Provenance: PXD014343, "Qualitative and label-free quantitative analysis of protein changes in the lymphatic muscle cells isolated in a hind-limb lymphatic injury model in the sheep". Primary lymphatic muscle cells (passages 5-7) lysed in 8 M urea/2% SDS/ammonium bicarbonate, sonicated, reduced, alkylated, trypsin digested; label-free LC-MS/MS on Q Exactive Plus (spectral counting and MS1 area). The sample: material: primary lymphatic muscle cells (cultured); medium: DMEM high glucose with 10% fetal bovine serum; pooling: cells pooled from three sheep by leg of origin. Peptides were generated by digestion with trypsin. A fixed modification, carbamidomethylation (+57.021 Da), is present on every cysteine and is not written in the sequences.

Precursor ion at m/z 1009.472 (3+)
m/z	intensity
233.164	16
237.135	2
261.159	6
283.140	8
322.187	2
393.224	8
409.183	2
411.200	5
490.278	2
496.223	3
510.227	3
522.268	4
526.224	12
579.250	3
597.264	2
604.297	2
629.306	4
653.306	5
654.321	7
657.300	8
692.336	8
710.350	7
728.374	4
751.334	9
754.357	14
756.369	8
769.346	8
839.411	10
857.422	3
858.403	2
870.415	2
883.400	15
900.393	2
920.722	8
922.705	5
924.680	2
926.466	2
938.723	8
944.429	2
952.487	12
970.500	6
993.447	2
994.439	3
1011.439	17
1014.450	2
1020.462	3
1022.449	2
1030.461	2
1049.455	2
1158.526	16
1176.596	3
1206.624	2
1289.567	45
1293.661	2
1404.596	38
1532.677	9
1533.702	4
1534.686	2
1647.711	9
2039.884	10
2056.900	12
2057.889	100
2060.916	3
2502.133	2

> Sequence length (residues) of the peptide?
It contains 26 residues.

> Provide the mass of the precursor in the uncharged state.
In daltons, 3025.394, from (m/z − 1.00728) × 3.

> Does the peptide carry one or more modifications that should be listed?
No, nothing to report.

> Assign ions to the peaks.
a2 233.164, int(HV) 237.135, b2 261.159, int(PGQ) 283.140, y2 322.187, y3 393.224, int(PGQQ) 411.200, y4 522.268, int(PGQQD) 526.224, y5 653.306, int(PGQQDK) 654.321, y6 754.357, b8-NH3 839.411, y7 883.400, b9-NH3 952.487, y8-H2O 993.447, y8-NH3 994.439, y17-H2O++ 1020.462, y9 1158.526, y10 1289.567, y11 1404.596, y12 1532.677, y13 1647.711, y17-H2O 2039.884, y17 2057.889

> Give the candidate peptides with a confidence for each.
FLSNGHVTIPGQQDKDMFQETMEAFR - 99%

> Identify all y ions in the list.
y2, y3, y4, y5, y6, y7, y9, y10, y11, y12, y13 and y17.

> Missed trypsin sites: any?
Number missed: 1, directly after K15.

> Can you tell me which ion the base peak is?
The signal at m/z 2057.889 corresponds to y17, namely the last 17 residues (PGQQDKDMFQETMEAFR), charge 1+.

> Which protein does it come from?
Myosin heavy chain 9 (MYH9, A0AC11EAG0), residues 302 to 327 (other genes whose proteins hold it: 1).